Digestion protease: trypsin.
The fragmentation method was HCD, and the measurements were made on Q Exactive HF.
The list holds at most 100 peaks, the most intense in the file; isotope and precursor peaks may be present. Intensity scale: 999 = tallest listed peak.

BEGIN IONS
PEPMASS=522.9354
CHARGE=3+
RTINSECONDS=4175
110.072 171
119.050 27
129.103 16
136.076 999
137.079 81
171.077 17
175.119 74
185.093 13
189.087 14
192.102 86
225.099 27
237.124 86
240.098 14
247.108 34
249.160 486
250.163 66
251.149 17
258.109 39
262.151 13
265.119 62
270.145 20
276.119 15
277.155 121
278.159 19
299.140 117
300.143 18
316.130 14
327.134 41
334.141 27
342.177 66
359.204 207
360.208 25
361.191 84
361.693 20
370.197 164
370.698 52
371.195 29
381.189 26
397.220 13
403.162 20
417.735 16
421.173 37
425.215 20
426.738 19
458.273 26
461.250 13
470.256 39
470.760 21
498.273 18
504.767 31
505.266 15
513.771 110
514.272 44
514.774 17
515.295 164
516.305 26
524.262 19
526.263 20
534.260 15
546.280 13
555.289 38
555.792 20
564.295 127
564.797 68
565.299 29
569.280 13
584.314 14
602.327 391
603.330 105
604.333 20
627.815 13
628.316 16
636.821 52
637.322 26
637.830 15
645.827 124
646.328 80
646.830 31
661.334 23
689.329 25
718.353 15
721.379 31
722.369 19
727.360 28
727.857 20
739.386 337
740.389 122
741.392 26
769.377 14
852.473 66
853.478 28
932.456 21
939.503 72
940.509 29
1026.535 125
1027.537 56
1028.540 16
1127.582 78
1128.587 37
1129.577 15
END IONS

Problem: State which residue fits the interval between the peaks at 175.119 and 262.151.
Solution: The residue matching the gap of 87.032 is serine (S), residue mass 87.032.

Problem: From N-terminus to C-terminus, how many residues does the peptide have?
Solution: It has 14 residues.

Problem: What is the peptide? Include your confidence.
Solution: IYYTSSLHSGVPSR (near certain, 99%)

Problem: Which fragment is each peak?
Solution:
- imm(H), 110.07
- imm(Y), 136.08
- imm(Y) M+1, 137.08
- TS-H2O internal, 171.08
- y1, 175.12
- PS internal, 185.09
- TS internal, 189.09
- HS internal, 225.10
- YT-CO internal, 237.12
- YT-H2O internal, 247.11
- a2, 249.16
- a2 M+1, 250.16
- LH internal, 251.15
- TSS-H2O internal, 258.11
- y2, 262.15
- YT internal, 265.12
- TSS internal, 276.12
- b2, 277.16
- b2 M+1, 278.16
- YY-CO internal, 299.14
- YY-CO internal M+1, 300.14
- YY internal, 327.13
- y3-NH3, 342.18
- y3, 359.20
- y3 M+1, 360.21
- y7-H2O^2+, 361.19
- y7-H2O^2+ M+1, 361.69
- y7^2+, 370.20
- y7^2+ M+1, 370.70
- HSGV internal, 381.19
- y8-H2O^2+, 417.74
- SSLH internal, 425.22
- y8^2+, 426.74
- y4, 458.27
- y9-H2O^2+, 461.25
- y9^2+, 470.26
- y9^2+ M+1, 470.76
- y5-NH3, 498.27
- y10-H2O^2+, 504.77
- y10-H2O^2+ M+1, 505.27
- y10^2+, 513.77
- y10^2+ M+1, 514.27
- y10^2+ M+2, 514.77
- y5, 515.30
- y11-H2O^2+, 555.29
- y11-H2O^2+ M+1, 555.79
- y11^2+, 564.30
- y11^2+ M+1, 564.80
- y11^2+ M+2, 565.30
- y6-H2O, 584.31
- y6, 602.33
- y6 M+1, 603.33
- y6 M+2, 604.33
- y12-H2O^2+, 636.82
- y12-H2O^2+ M+1, 637.32
- y12^2+, 645.83
- y12^2+ M+1, 646.33
- y12^2+ M+2, 646.83
- y13-H2O^2+, 718.35
- y7-H2O, 721.38
- y13^2+, 727.36
- y13^2+ M+1, 727.86
- y7, 739.39
- y7 M+1, 740.39
- y7 M+2, 741.39
- y8, 852.47
- y8 M+1, 853.48
- y9, 939.50
- y9 M+1, 940.51
- y10, 1026.54
- y10 M+1, 1027.54
- y10 M+2, 1028.54
- y11, 1127.58
- y11 M+1, 1128.59

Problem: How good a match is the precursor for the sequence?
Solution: A theoretical m/z of 522.9352 puts the error at +0.4 ppm.